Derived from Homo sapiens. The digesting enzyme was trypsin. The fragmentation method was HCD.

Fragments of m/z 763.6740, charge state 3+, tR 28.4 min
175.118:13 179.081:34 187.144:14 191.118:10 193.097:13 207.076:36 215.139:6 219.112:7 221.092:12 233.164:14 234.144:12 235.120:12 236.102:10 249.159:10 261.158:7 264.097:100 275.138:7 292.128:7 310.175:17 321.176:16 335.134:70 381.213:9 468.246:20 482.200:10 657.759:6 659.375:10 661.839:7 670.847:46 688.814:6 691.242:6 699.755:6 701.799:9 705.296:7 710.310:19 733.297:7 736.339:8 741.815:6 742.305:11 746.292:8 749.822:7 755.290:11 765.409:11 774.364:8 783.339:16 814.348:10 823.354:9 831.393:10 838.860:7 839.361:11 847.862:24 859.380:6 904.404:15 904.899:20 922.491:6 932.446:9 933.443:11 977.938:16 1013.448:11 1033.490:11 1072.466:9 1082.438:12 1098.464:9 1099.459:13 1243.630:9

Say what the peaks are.
310.175: y2 +YK, 381.213: y3 +A, 468.246: y4 +S, 736.339: y6 +MH, 783.339: y12^2, 847.862: y13^2 +E, 904.404: y14^2 +I, 977.938: y15^2 +F, 1013.448: y16^2 +A, 264.097: b2 +(carb)-GY, 335.134: b3 +A, 482.200: b4 +F, 838.860: y13-18^2, 236.102: a2, 839.361: y13-18^2 M+1, 904.899: y14^2 M+1

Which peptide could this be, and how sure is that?
(carb)-GYAFIEYEHERDMHSAYK
Posterior probability: 99%

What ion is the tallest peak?
The peak at m/z 264.097 comes from b2, that is, the first 2 residues (GY), charge 1+.

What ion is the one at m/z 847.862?
The signal at m/z 847.862 corresponds to y13^2, namely the last 13 residues (EYEHERDMHSAYK), charge 2+.

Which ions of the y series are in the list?
y2, y3, y4, y6, y12, y13, y14, y15 and y16.